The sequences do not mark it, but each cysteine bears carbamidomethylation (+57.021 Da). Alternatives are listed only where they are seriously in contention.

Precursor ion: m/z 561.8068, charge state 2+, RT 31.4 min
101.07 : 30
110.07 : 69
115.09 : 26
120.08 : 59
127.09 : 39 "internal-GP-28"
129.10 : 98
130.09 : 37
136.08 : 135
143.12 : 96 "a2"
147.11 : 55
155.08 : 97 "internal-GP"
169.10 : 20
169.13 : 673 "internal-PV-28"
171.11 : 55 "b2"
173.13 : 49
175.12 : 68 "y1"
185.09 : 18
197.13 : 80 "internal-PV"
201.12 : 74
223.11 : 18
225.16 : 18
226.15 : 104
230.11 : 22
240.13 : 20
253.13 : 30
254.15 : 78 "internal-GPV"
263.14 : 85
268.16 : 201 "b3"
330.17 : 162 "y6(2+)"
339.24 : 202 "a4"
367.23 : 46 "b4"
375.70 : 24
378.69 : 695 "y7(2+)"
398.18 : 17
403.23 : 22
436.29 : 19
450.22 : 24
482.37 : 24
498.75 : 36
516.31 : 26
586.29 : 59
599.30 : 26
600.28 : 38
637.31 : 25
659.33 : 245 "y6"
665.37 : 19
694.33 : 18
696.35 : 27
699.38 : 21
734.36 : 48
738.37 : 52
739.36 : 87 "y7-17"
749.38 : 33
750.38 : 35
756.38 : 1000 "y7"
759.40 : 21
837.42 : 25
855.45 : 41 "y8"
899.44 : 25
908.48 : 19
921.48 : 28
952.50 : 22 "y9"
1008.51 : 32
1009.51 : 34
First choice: LGPVPPGLCGR (secure, 99%)
PTMs: only the fixed ones; Chemical formula: C49H83N15O13S; Calculated mass: 1121.6015 Da; Share of listed intensity explained: 69%; Bonds covered: 5 of 10; Precursor neutral mass: 1121.599 Da; Residues the ladder does not order: L1-G2, P6-G10

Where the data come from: Sample organism: Homo sapiens. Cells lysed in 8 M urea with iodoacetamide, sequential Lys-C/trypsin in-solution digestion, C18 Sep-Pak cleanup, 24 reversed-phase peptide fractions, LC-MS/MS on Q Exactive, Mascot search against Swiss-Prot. Sample conditions: run type: fraction series; strain: MHCC97H; material: cells; health: hepatocellular carcinoma; method: Q Exactive, data-dependent LC-MS/MS. Peptides were fragmented with HCD.